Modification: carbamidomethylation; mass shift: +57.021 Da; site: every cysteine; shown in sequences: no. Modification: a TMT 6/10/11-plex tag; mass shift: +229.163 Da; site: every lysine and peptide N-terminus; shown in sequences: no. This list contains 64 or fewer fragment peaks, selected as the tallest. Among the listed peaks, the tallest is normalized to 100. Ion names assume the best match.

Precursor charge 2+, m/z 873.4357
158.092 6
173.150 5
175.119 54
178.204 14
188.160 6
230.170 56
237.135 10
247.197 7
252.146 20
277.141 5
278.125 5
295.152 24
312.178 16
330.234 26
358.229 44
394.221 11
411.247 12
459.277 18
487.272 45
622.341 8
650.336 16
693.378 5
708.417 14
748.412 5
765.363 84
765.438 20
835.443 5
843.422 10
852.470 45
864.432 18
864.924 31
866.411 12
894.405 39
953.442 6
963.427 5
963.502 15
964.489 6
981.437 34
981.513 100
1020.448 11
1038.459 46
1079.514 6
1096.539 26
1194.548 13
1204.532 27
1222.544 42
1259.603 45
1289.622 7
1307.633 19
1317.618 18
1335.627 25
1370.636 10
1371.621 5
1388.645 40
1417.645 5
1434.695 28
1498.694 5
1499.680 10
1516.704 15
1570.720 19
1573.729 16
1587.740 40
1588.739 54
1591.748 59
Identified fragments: {"175.119": "y1 +R", "312.178": "y2 +H", "411.247": "y3 +V", "708.417": "y6 +PSI", "765.438": "y7 +G", "852.470": "y8 +S", "981.513": "y9 +E", "1096.539": "y10 +D", "1259.603": "y11 +Y", "1388.645": "y12 +E", "358.229": "b1 +Q", "487.272": "b2 +E", "650.336": "b3 +Y", "765.363": "b4 +D", "894.405": "b5 +E", "981.437": "b6 +S", "1038.459": "b7 +G", "1222.544": "b9 +PS", "1335.627": "b10 +I", "1434.695": "b11 +V", "158.092": "y1-NH3", "295.152": "y2-NH3", "394.221": "y3-NH3", "748.412": "y7-NH3", "835.443": "y8-NH3", "963.502": "y9-H2O", "964.489": "y9-NH3", "1079.514": "y10-NH3", "1370.636": "y12-H2O", "1371.621": "y12-NH3", "963.427": "b6-H2O", "1020.448": "b7-H2O", "1204.532": "b9-H2O", "1317.618": "b10-H2O", "330.234": "a1", "459.277": "a2", "622.341": "a3", "866.411": "a5", "953.442": "a6", "1194.548": "a9", "1307.633": "a10", "864.432": "prec-H2O++", "864.924": "prec-NH3++", "237.135": "int VH", "230.170": "cleaved tag"}
Top hit: QEYDESGPSIVHR
ID confidence: almost certain, 99%
Competing matches: none close
Modifications: only the fixed ones; Chemical formula: C72[13C]4H117N20[15N]O26; Theoretical neutral mass: 1744.8583 Da; Precursor error: -0.8 ppm; Explained intensity: 79%; Bond coverage: 11 of 12; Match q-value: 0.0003; Residues whose order the peaks leave open: P8-S9

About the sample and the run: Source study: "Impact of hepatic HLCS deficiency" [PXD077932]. The biological material was derived from Mus musculus. Sample conditions: run type: fraction series; material: liver; genotype: Hlcs floxed; time: 24 h fasted; tmt mix: eGFP-injected control and iCre-injected Hlcs liver knockout; fraction: 3. The peptides come from proteins digested with trypsin. For these measurements the instrument was Orbitrap Fusion Lumos and fragmentation was done by HCD.